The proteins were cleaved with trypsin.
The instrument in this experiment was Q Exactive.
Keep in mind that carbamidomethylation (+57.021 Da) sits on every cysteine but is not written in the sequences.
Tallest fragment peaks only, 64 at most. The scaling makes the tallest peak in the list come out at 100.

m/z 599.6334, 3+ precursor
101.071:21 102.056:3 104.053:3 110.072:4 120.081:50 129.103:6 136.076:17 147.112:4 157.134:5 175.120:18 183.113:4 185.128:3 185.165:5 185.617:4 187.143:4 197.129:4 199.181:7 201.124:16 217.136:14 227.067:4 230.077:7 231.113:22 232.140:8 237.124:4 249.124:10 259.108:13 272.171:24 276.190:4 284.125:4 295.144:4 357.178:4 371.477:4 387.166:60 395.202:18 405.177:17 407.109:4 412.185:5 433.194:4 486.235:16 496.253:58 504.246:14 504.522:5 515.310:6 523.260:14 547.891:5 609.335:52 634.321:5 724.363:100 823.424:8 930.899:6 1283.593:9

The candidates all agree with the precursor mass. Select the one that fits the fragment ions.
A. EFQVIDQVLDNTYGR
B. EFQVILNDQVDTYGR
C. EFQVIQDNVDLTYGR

Option C. Ion matches (b and y): 6 for A, 6 for B and 9 for C.

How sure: 0.99
Ions assigned:
| m/z | ion |
|---|---|
| 175.12 | y1 |
| 232.14 | y2 |
| 395.20 | y3 |
| 496.25 | y4 |
| 609.34 | y5 |
| 724.36 | y6 |
| 823.42 | y7 |
| 405.18 | b3 |
| 504.25 | b4 |
| 259.11 | b2-H2O |
| 387.17 | b3-H2O |
| 486.24 | b4-H2O |
| 102.06 | a1 |
| 249.12 | a2 |
| 230.08 | internal DN |
| 357.18 | internal IQD |
| 101.07 | imm. Q |
| 120.08 | imm. F |
| 136.08 | imm. Y |